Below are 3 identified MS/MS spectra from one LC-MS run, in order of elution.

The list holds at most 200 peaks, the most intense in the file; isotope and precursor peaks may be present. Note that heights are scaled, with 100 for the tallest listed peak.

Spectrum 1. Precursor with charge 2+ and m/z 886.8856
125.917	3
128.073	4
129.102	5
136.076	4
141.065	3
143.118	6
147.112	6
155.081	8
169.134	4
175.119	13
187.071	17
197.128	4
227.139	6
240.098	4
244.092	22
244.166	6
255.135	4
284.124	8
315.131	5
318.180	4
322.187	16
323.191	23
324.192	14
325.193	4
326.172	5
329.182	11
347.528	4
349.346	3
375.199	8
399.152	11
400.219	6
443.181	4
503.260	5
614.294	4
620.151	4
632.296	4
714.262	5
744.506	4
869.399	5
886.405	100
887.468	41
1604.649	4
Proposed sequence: GEGLAPGEDAEDEGAGGNK - high, 90%
PTMs: none; Chemical formula: C70H109N21O33; Monoisotopic mass: 1771.7497 Da; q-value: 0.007
Ions assigned: b3 = 244.09, b2 = 187.07, internal PGED = 399.15, y4 = 375.20, internal PGE = 284.12, y1 = 147.11, y6 = 503.26, internal EGAG = 315.13, y1-H2O = 129.10, y3 = 318.18, y7 = 632.30, y7-H2O = 614.29

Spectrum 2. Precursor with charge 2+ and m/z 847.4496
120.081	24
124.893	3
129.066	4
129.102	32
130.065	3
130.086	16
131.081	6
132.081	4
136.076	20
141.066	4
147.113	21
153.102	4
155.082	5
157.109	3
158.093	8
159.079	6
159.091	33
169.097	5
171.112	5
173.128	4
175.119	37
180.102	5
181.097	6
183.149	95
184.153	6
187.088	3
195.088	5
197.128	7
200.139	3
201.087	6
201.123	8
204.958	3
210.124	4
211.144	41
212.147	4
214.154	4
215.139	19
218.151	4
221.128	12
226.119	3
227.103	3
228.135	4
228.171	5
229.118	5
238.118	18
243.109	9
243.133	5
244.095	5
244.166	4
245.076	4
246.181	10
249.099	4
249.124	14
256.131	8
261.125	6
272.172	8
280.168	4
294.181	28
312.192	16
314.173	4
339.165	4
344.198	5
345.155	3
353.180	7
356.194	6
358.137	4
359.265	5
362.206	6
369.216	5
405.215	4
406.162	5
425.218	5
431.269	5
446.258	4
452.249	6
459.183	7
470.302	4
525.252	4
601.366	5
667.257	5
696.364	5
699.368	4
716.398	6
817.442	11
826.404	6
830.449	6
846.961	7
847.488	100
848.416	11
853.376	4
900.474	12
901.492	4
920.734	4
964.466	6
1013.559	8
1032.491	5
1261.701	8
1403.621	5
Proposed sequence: GTPITFLM(+15.99)TDNQIVK - very high, 99%
PTMs: oxidation on M8; Chemical formula: C75H124N18O24S; Monoisotopic mass: 1692.8757 Da; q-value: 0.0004
Ions assigned: y1-H2O = 129.10, internal TPI-H2O = 294.18, immonium F = 120.08, y1 = 147.11, b3-H2O = 238.12, internal TPI = 312.19, y1-NH3 = 130.09, y8-CH4SO = 900.47, y7 = 817.44, y2 = 246.18, y9-CH4SO = 1013.56, b3 = 256.13, internal TDNQ = 459.18, a2 = 131.08, y6 = 716.40, y8 = 964.47, b5-H2O = 452.25, b2 = 159.08, internal NQI = 356.19, internal ITF = 362.21, internal ITF-H2O = 344.20, y2-H2O = 228.17, b4 = 369.22, y5 = 601.37, y3 = 359.27, a3 = 228.14, internal DNQ = 358.14, b2-H2O = 141.07, y6-NH3 = 699.37, y4-NH3 = 470.30

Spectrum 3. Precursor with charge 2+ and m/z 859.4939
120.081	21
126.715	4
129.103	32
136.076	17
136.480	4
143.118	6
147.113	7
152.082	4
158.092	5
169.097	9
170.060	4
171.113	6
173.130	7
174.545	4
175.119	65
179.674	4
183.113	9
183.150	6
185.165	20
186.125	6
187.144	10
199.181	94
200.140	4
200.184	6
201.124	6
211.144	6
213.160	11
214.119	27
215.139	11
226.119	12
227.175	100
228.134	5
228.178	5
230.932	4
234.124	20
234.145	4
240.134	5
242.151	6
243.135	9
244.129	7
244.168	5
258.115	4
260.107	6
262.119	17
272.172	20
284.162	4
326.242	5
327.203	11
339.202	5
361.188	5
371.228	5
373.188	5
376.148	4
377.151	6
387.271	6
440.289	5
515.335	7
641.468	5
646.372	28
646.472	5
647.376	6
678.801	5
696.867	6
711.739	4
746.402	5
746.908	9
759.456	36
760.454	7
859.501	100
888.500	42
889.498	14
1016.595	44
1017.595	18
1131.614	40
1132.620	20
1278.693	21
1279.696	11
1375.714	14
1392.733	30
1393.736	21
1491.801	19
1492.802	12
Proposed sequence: ILVNFDKEIMQLVR - very high, 99%
PTMs: none; Chemical formula: C78H132N20O21S; Monoisotopic mass: 1716.9597 Da; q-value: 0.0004
Ions assigned: b2 = 227.18, a2 = 199.18, y1 = 175.12, y8 = 1016.60, y7 = 888.50, y9 = 1131.61, y6 = 759.46, y11 = 1392.73, y5 = 646.37, internal VN = 214.12, y10 = 1278.69, y11 13C = 1393.74, immonium F = 120.08, internal LV-CO = 185.17, internal NF-CO = 234.12, y9 13C = 1132.62, y12 = 1491.80, y8 13C = 1017.60, internal NF = 262.12, y11-NH3 = 1375.71, y7 13C = 889.50, y12 13C = 1492.80, internal LV = 213.16, internal LVN = 327.20, internal EI-CO = 215.14, y10 13C = 1279.70, internal EI = 243.14, y12²⁺ 13C = 746.91, internal DK = 244.13, y4 = 515.34, y6 13C = 760.45, internal MQ = 260.11, internal QL = 242.15, y11²⁺ = 696.87, y3 = 387.27, internal VN-CO = 186.13, y5 13C = 647.38, a2 13C = 200.18, b3 = 326.24, y1-NH3 = 158.09, b2 13C = 228.18, internal VNF = 361.19, b4 = 440.29, y12²⁺ = 746.40, internal KEI = 371.23, internal IMQ = 373.19

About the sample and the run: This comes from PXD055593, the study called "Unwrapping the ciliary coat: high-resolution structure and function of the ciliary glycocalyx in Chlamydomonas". The biological source of the sample is Chlamydomonas reinhardtii. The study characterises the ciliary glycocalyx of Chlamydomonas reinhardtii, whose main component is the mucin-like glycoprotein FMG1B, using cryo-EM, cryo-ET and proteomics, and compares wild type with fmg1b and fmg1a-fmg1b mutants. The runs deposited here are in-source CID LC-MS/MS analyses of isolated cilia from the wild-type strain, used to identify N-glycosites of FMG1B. Isolated cilia lysed in Tris/SDS buffer with sonication, 60 µg protein digested with trypsin and desalted; nano-LC on a 50 cm C18 column, Q Exactive HF, in-source collision-induced dissociation MS/MS for N-glycopeptide identification. Recorded for this sample: strain: M32; genotype: wild type; material: isolated cilia. Proteolytic enzyme: trypsin. Peptides were fragmented with HCD and the spectra were recorded on Q Exactive HF.